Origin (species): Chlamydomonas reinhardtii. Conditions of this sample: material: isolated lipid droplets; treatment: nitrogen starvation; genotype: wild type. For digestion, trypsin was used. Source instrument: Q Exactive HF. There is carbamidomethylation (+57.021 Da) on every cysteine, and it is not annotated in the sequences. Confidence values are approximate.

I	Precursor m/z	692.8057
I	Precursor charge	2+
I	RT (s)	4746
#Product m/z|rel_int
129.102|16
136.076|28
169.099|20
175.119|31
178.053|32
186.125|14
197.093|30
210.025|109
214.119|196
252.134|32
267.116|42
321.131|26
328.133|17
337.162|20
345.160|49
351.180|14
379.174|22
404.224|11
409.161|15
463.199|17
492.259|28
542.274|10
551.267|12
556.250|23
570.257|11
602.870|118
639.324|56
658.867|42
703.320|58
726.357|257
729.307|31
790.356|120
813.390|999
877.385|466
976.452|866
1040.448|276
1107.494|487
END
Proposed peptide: VNMYSSFYM(ox)AR, probability 0.99
Elemental formula: C61H89N15O18S2
Theoretical neutral mass: 1383.5951 Da
Intensity explained: 87%
Bond coverage: 7 of 10
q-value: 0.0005
Protein match: Betaine lipid synthase (BTA1, Q6DN05)
Protein positions: 648-658
Species: Chlamydomonas reinhardtii
Residues the ladder does not order: V1-N2, Y8-A10
Peaks accounted for:
  813.39 y7-CH4SO
  976.45 y8-CH4SO
  1107.49 y9-CH4SO
  877.39 y7
  1040.45 y8
  726.36 y6-CH4SO
  214.12 b2
  790.36 y6
  703.32 y5
  639.32 y5-CH4SO
  345.16 b3
  175.12 y1
  197.09 b2-NH3
  136.08 Imm-Y
  492.26 y4-CH4SO
  556.25 y4
  328.13 b3-NH3
  186.13 a2